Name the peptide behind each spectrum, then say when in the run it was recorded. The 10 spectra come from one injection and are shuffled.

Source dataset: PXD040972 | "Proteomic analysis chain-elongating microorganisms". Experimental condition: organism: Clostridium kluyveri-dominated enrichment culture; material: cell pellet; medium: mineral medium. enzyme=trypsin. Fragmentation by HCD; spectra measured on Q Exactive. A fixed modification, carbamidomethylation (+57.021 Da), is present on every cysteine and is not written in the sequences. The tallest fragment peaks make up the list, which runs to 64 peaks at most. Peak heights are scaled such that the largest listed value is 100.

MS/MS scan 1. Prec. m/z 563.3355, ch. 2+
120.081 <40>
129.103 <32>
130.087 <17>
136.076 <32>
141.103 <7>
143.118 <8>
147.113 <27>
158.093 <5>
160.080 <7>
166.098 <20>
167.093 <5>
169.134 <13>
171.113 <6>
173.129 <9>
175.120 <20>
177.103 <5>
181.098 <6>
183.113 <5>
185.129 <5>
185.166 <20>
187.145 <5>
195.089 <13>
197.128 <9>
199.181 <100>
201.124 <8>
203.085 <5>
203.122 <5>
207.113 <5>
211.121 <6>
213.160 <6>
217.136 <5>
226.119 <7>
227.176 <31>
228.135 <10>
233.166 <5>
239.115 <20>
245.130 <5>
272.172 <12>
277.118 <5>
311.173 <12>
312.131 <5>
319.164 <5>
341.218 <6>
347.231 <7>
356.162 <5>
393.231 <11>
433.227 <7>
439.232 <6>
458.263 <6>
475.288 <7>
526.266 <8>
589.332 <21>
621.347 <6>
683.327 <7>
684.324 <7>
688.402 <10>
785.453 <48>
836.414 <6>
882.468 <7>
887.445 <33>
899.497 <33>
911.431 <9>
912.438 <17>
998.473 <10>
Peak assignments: 147.113 is y1, 347.231 is y3, 475.288 is y4, 589.332 is y5, 688.402 is y6, 785.453 is y7, 393.231 is y7²⁺, 899.497 is y8, 227.176 is b2, 341.218 is b3, 129.103 is y1-H2O, 130.087 is y1-NH3, 458.263 is y4-NH3, 882.468 is y8-NH3, 199.181 is a2, 311.173 is int NPV, 439.232 is int PVNQ, 526.266 is int PVNQS
ID: LINPVNQSIK - firm
Retention time: 47.9 min

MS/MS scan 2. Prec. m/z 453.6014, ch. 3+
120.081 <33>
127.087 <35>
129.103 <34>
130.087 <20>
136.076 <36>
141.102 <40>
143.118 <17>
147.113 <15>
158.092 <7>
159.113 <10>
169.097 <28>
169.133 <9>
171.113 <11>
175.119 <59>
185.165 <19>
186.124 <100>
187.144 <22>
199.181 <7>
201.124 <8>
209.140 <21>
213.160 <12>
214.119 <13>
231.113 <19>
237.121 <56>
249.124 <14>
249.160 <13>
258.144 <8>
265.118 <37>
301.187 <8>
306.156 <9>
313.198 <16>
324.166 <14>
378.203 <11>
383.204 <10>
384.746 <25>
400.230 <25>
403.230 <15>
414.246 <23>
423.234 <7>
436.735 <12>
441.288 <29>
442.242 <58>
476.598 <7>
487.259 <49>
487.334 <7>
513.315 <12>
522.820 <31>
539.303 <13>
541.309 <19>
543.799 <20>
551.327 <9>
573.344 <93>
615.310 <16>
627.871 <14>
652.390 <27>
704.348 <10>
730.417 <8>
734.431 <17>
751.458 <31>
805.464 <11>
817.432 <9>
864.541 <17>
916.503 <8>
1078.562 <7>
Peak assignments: 175.119 is y1, 400.230 is y3, 384.746 is y6²⁺, 441.288 is y7²⁺, 522.820 is y8²⁺, 573.344 is y9²⁺, 214.119 is b2, 158.092 is y1-NH3, 383.204 is y3-NH3, 539.303 is y4-NH3, 652.390 is y5-NH3, 751.458 is y6-NH3, 864.541 is y7-NH3, 186.124 is a2, 378.203 is int TYI, 136.076 is Y immonium
ID: NVTYIVIRPQR - firm
Retention time: 50.2 min

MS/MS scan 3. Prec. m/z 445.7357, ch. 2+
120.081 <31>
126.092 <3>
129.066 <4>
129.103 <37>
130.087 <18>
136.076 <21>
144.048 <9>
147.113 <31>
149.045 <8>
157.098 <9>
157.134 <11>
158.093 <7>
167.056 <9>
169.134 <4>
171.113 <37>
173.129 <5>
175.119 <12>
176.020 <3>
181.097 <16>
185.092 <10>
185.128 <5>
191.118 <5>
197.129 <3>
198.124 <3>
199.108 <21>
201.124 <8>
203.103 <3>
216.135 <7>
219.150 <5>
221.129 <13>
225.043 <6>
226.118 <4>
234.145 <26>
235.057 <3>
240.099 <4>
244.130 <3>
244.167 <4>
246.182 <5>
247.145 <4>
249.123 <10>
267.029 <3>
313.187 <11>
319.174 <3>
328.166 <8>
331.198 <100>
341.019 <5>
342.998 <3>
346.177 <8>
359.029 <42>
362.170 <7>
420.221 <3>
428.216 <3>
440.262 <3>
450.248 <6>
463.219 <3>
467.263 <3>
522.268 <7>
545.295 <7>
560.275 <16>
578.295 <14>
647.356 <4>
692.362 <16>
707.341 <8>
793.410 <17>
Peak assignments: 147.113 is y1, 234.145 is y2, 331.198 is y3, 545.295 is y5, 692.362 is y6, 793.410 is y7, 199.108 is b2, 346.177 is b3, 560.275 is b5, 129.103 is y1-H2O, 130.087 is y1-NH3, 216.135 is y2-H2O, 313.187 is y3-H2O, 428.216 is y4-H2O, 181.097 is b2-H2O, 328.166 is b3-H2O, 171.113 is a2, 157.098 is int PS-CO, 185.092 is int PS, 219.150 is int FV-CO, 221.129 is int TF-CO, 247.145 is int FV, 249.123 is int TF, 362.170 is int FVD, 463.219 is int TFVD, 120.081 is F immonium
ID: PTFVDPSK - firm
Retention time: 27.2 min

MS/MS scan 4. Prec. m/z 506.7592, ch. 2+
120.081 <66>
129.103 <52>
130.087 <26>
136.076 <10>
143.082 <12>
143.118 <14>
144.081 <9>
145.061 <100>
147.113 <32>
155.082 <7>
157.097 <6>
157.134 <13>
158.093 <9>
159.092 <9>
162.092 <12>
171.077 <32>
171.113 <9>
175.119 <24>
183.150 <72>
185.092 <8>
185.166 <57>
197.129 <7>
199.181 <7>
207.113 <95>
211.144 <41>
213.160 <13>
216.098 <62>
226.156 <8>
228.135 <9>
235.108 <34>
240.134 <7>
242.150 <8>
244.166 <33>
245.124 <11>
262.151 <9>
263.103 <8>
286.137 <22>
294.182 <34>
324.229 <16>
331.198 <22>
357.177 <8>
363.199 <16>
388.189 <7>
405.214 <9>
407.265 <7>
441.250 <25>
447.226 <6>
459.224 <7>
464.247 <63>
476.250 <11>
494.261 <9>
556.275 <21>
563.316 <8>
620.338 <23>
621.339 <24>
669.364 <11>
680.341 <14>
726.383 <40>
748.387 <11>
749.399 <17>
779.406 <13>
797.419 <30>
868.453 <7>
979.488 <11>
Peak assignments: 147.113 is y1, 294.182 is y2, 441.250 is y3, 556.275 is y4, 669.364 is y5, 726.383 is y6, 797.419 is y7, 868.453 is y8, 145.061 is b2, 216.098 is b3, 129.103 is y1-H2O, 130.087 is y1-NH3, 779.406 is y7-H2O, 242.150 is int AGI, 357.177 is int AGID, 120.081 is F immonium
ID: SGAAGIDFFK - firm
Further peaks fit a co-eluting peptide: IVPILTEGAGVTTSR (3+), giving 175.119 is y1, 213.160 is b2, 262.151 is y2, 363.199 is y3, 464.247 is y4, 563.316 is y5, 620.338 is y6
Retention time: 75.8 min

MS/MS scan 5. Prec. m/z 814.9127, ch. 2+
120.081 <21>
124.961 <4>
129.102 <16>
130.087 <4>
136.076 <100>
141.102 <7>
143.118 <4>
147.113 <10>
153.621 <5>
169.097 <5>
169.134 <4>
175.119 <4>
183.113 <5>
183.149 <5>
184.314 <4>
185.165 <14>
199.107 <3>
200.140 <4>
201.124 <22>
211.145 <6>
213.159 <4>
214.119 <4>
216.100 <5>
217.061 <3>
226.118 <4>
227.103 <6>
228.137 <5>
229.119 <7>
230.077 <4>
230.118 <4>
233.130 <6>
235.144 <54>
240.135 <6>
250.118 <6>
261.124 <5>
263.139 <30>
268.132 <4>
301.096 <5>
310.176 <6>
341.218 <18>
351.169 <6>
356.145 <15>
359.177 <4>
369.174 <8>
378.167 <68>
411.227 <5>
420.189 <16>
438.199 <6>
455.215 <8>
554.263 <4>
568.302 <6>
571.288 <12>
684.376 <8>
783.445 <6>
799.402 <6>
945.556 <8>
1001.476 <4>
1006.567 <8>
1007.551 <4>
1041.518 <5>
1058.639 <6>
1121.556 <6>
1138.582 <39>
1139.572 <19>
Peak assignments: 147.113 is y1, 310.176 is y2, 571.288 is y4, 684.376 is y5, 783.445 is y6, 1041.518 is y8, 1138.582 is y9, 263.139 is b2, 378.167 is b3, 129.102 is y1-H2O, 130.087 is y1-NH3, 554.263 is y4-NH3, 1121.556 is y9-NH3, 235.144 is a2, 183.149 is int IP-CO, 185.165 is int VL-CO, 199.107 is int PE-CO, 200.140 is int LN-CO, 201.124 is int DI-CO, 211.145 is int IP, 213.159 is int VL, 227.103 is int PE, 228.137 is int LN, 229.119 is int DI, 356.145 is int PEE, 455.215 is int DIPE, 568.302 is int PEEVL, 120.081 is F immonium, 136.076 is Y immonium
ID: YVDIPEEVLNFYK - firm
Retention time: 116.3 min

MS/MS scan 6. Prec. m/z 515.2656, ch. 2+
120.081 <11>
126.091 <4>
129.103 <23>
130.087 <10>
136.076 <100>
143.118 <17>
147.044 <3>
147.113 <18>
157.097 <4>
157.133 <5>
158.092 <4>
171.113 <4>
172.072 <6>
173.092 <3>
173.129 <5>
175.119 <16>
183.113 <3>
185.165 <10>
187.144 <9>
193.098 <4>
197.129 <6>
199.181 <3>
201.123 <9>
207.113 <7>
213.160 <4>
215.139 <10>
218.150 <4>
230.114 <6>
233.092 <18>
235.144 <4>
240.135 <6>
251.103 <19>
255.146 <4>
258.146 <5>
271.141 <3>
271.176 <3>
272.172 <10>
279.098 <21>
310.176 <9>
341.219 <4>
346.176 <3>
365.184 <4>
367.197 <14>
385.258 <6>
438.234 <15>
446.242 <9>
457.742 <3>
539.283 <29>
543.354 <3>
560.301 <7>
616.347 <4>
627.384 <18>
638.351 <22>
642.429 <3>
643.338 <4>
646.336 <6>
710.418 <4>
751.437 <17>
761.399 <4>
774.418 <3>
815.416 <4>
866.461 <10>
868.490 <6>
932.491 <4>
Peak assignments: 147.113 is y1, 310.176 is y2, 367.197 is y3, 438.234 is y4, 539.283 is y5, 638.351 is y6, 751.437 is y7, 866.461 is y8, 279.098 is b2, 129.103 is y1-H2O, 130.087 is y1-NH3, 251.103 is a2, 173.092 is int TA, 173.129 is int VT-CO, 183.113 is int VT-H2O, 185.165 is int IV-CO, 201.123 is int VT, 213.160 is int IV, 230.114 is int TAG, 136.076 is Y immonium
ID: YDIVTAGYK - firm
Retention time: 51.0 min

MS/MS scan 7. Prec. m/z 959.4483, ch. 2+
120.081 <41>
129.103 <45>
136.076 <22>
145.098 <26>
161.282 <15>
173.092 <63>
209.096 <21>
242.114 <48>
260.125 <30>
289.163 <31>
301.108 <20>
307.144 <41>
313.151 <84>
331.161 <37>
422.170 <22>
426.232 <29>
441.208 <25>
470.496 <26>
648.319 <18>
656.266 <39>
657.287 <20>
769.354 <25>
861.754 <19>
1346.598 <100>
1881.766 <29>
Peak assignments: 307.144 is y2, 422.170 is y3, 656.266 is y5, 769.354 is y6, 1346.598 is y11, 173.092 is b2, 260.125 is b3, 331.161 is b4, 129.103 is y1-H2O, 242.114 is b3-H2O, 313.151 is b4-H2O, 426.232 is b5-H2O, 145.098 is a2, 120.081 is F immonium, 136.076 is Y immonium
ID: TASAIQPSEYTLSFDCK - firm
Retention time: 89.5 min

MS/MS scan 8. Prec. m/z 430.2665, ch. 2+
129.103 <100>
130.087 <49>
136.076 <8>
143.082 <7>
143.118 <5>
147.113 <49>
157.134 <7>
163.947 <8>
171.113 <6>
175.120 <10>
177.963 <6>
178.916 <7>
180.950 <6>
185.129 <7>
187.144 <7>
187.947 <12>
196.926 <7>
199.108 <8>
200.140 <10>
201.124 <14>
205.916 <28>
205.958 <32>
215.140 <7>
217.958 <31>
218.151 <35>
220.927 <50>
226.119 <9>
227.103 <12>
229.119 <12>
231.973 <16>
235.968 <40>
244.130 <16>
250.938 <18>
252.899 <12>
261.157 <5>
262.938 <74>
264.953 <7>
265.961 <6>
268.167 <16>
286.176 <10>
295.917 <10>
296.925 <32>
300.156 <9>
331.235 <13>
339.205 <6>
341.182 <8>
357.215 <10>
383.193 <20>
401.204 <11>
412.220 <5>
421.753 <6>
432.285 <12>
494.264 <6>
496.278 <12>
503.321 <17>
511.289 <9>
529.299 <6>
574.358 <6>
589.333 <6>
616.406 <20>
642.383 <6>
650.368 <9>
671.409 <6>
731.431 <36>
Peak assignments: 147.113 is y1, 218.151 is y2, 331.235 is y3, 432.285 is y4, 503.321 is y5, 616.406 is y6, 731.431 is y7, 244.130 is b2, 357.215 is b3, 529.299 is b5, 642.383 is b6, 129.103 is y1-H2O, 130.087 is y1-NH3, 200.140 is y2-H2O, 201.124 is y2-NH3, 226.119 is b2-H2O, 227.103 is b2-NH3, 339.205 is b3-H2O, 511.289 is b5-H2O, 421.753 is precursor-NH3²⁺, 268.167 is int LAT-H2O, 286.176 is int LAT, 300.156 is int DLA, 401.204 is int DLAT
ID: KDLATLAK - firm
Retention time: 12.7 min

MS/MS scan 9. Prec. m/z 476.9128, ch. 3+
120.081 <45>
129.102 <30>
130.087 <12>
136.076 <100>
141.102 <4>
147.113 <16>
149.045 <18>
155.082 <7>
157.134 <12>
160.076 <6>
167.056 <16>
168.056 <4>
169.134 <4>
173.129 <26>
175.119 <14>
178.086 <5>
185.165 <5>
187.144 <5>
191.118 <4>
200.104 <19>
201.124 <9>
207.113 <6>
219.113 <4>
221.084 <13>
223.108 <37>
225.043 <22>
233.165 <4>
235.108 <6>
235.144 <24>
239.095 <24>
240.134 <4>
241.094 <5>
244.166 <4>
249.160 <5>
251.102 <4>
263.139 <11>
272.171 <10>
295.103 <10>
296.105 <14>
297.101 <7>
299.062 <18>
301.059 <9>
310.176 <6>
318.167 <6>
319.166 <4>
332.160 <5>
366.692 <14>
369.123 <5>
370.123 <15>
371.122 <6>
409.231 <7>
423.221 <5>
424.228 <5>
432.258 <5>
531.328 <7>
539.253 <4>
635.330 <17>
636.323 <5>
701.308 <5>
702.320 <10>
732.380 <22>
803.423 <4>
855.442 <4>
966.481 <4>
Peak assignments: 175.119 is y1, 272.171 is y2, 409.231 is y3, 635.330 is y5, 318.167 is y5²⁺, 732.380 is y6, 366.692 is y6²⁺, 803.423 is y7, 966.481 is y8, 263.139 is b2, 332.160 is b3-H2O, 235.144 is a2, 136.076 is Y immonium
ID: VYSIYAPPEHPR - firm
Retention time: 48.4 min

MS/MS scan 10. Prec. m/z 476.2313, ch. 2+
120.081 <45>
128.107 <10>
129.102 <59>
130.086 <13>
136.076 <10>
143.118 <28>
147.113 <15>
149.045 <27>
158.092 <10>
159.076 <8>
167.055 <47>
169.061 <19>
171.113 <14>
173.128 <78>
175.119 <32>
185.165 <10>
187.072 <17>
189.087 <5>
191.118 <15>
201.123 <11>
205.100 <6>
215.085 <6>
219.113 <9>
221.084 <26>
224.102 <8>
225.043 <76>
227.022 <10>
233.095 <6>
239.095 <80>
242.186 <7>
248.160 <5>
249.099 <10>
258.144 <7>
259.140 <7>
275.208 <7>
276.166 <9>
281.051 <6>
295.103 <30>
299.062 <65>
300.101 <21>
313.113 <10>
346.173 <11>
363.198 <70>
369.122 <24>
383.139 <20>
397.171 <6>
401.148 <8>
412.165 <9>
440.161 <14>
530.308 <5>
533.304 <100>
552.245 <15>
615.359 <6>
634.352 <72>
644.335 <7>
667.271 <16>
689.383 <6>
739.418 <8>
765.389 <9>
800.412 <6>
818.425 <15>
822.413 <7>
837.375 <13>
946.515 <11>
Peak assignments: 175.119 is y1, 276.166 is y2, 363.198 is y3, 533.304 is y5, 634.352 is y6, 765.389 is y7, 822.413 is y8, 187.072 is b2, 158.092 is y1-NH3, 259.140 is y2-NH3, 346.173 is y3-NH3, 169.061 is b2-H2O, 300.101 is b3-H2O, 401.148 is b4-H2O, 159.076 is a2, 258.144 is int GIS
ID: EGMTGISTR - firm
Retention time: 22.7 min